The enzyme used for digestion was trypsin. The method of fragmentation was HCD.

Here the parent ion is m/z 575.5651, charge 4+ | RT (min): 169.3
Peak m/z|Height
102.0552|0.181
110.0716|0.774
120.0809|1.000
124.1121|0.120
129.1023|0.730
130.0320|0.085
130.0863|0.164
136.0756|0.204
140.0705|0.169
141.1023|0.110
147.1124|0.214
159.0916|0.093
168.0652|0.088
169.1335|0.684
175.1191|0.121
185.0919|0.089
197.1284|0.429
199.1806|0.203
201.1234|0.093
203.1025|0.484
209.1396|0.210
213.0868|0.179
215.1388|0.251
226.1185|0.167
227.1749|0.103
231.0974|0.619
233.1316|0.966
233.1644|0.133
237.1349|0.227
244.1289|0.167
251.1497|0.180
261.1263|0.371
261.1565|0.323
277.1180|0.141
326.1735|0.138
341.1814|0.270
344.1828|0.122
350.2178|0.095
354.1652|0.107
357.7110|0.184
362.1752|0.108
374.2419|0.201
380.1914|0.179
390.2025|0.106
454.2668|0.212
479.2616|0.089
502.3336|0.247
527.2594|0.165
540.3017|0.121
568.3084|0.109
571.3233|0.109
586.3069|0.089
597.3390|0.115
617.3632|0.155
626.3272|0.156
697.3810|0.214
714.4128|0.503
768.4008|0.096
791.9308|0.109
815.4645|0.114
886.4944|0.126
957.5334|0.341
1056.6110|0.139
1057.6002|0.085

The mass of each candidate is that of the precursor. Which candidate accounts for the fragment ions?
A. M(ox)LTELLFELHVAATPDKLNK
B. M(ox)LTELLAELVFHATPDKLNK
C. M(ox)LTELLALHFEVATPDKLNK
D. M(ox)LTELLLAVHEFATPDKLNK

(A)

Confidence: very high, 99%
Annotated peaks: 147.1124 is y1, 261.1565 is y2, 374.2419 is y3, 502.3336 is y4, 617.3632 is y5, 714.4128 is y6, 357.7110 is y6++, 815.4645 is y7, 886.4944 is y8, 957.5334 is y9, 1056.6110 is y10, 597.3390 is y11++, 479.2616 is y13+++, 791.9308 is y14++, 261.1263 is b2, 362.1752 is b3, 129.1023 is y1-H2O, 130.0863 is y1-NH3, 244.1289 is y2-NH3, 697.3810 is y6-NH3, 197.1284 is b2-CH4SO, 540.3017 is b5-CH4SO, 233.1316 is a2, 185.0919 is PD-CO internal, 199.1806 is LL-CO internal, 203.1025 is TE-CO internal, 209.1396 is HV-CO internal, 213.0868 is PD internal, 215.1388 is LT internal, 227.1749 is LL internal, 231.0974 is TE internal, 237.1349 is HV internal, 251.1497 is LH internal, 277.1180 is FE internal, 326.1735 is LTE-H2O internal, 341.1814 is PDK internal, 344.1828 is LTE internal, 350.2178 is LHV internal, 380.1914 is ELH internal, 390.2025 is LFE internal, 454.2668 is PDKL internal, 527.2594 is FELH internal, 568.3084 is PDKLN internal, 102.0552 is immonium E, 110.0716 is immonium H, 120.0809 is immonium F